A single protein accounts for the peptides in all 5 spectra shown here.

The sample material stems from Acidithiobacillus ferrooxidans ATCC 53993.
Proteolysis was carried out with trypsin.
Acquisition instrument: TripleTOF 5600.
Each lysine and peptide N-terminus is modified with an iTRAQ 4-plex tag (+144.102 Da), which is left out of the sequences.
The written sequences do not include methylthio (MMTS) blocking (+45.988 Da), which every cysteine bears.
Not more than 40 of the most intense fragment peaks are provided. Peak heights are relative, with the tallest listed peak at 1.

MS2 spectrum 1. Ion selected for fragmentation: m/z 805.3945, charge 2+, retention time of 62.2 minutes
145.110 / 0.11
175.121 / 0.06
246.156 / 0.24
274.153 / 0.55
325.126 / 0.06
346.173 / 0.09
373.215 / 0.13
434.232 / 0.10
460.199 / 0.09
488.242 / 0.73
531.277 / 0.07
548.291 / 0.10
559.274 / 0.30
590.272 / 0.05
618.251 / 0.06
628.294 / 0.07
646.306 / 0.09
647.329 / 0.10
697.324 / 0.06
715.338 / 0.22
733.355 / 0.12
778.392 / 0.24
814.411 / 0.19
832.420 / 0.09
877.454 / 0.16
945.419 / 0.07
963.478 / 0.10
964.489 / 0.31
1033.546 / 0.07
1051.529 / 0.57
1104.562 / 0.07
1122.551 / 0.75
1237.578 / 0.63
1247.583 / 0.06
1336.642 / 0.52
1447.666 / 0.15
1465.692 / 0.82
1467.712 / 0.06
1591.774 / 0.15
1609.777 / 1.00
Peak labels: 175.121 is y1 +R | 434.232 is y4 +AST | 778.392 is y7 +MVN | 877.454 is y8 +V | 964.489 is y9 +S | 1051.529 is y10 +S | 1122.551 is y11 +A | 1237.578 is y12 +D | 1336.642 is y13 +V | 274.153 is b1 +E | 373.215 is b2 +V | 488.242 is b3 +D | 559.274 is b4 +A | 646.306 is b5 +S | 733.355 is b6 +S | 832.420 is b7 +V | 1247.583 is b11 | 346.173 is y3-NH3 | 1104.562 is y11-H2O | 628.294 is b5-H2O | 715.338 is b6-H2O | 814.411 is b7-H2O | 246.156 is a1 | 145.110 is intact tag
Call: EVDASSVMVNASTR 99%

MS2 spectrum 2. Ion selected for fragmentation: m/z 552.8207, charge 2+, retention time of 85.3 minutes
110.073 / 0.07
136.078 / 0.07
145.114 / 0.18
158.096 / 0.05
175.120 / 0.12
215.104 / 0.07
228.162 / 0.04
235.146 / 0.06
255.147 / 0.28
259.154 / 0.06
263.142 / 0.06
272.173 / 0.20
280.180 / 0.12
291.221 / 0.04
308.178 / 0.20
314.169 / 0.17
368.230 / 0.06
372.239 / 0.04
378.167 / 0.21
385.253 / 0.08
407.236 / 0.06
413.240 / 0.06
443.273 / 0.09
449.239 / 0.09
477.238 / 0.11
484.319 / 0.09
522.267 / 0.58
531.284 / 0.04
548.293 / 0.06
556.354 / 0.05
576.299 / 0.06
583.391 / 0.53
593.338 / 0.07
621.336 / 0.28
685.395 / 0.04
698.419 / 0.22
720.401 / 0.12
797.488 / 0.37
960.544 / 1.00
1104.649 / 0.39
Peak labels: 175.120 is y1 +R | 272.173 is y2 +P | 385.253 is y3 +I | 484.319 is y4 +V | 583.391 is y5 +V | 698.419 is y6 +D | 797.488 is y7 +V | 308.178 is b1 +Y | 407.236 is b2 +V | 522.267 is b3 +D | 621.336 is b4 +V | 720.401 is b5 +V | 255.147 is y2-NH3 | 368.230 is y3-NH3 | 280.180 is a1 | 593.338 is a4 | 1104.649 is precursor | 215.104 is internal VD | 314.169 is internal VDV | 413.240 is internal VDVV | 136.078 is imm. Y
Call: YVDVVIPR 99%

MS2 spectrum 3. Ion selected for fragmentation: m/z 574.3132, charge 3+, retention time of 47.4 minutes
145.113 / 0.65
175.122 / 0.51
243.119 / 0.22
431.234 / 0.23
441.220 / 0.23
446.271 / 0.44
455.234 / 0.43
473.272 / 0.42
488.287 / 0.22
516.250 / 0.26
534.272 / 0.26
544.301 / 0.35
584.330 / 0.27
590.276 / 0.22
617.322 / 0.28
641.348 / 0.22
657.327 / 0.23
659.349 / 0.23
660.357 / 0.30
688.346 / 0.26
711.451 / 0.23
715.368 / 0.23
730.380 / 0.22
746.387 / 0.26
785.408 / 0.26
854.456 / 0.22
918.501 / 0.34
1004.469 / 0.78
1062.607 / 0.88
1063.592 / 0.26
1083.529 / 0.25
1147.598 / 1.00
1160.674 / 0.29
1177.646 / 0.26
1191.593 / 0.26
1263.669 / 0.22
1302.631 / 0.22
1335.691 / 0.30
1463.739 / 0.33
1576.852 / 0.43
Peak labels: 175.122 is y1 +R | 446.271 is y4 +SAL | 488.287 is y8^2 | 1062.607 is y9 +S | 1177.646 is y10 +D | 1335.691 is y12 +SA | 1463.739 is y13 +Q | 659.349 is b5 | 746.387 is b6 +S | 1160.674 is b9 +AAK | 641.348 is b5-H2O
Call: LQSADSAAKDSALR 99%

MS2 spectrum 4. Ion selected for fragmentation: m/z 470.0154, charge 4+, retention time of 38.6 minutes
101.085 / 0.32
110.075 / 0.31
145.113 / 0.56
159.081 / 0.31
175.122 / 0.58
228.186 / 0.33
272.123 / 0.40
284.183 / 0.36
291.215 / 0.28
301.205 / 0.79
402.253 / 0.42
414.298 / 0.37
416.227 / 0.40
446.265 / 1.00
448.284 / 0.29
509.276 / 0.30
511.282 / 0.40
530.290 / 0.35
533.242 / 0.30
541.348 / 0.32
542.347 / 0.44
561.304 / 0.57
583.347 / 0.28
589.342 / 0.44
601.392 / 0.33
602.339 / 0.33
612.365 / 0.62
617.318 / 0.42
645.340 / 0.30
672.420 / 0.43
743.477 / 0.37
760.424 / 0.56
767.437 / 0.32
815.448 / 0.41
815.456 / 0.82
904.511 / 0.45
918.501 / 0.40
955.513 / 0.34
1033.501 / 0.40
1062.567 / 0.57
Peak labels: 175.122 is y1 +R | 446.265 is y4 +SAL | 561.304 is y5 +D | 301.205 is b1 +R | 414.298 is b2 +L | 542.347 is b3 +Q | 815.448 is b6 +SAD | 612.365 is b4-NH3 | 955.513 is b8-H2O
Call: RLQSADSAAKDSALR 99%

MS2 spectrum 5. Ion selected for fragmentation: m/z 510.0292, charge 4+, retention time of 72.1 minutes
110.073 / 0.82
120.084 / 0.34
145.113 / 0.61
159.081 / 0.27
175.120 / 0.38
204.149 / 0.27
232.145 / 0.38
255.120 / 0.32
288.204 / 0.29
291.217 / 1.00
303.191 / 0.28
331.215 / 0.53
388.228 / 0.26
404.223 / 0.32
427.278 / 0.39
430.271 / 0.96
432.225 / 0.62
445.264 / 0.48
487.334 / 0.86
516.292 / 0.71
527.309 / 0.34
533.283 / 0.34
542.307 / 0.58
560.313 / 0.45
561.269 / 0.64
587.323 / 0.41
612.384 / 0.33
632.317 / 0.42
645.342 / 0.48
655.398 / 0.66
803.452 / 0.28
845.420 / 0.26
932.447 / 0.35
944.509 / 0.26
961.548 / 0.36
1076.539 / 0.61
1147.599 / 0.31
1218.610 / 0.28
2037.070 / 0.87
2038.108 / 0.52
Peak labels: 175.120 is y1 +R | 288.204 is y2 +L | 961.548 is y8 | 803.452 is y13^2 | 232.145 is b1 +S | 432.225 is b3 +AE | 561.269 is b4 +E | 632.317 is b5 +A | 1076.539 is b8 +GKD | 1147.599 is b9 +A | 1218.610 is b10 +A | 427.278 is y3-NH3 | 542.307 is y4-NH3 | 655.398 is y5-NH3 | 944.509 is b7-NH3 | 204.149 is a1 | 404.223 is a3 | 516.292 is internal AGKD | 120.084 is imm. F
Call: SAEEAGKDAAFIDRLR 99%

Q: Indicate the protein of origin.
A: Gamma-glutamyl phosphate reductase (proA, A0A2W1KJN2).

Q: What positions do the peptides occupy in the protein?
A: RLQSADSAAKDSALR (20-34), LQSADSAAKDSALR (21-34), SAEEAGKDAAFIDRLR (57-72), YVDVVIPR (198-205), EVDASSVMVNASTR (359-372).

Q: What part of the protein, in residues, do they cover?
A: In residues: 53 of 418, or 13%.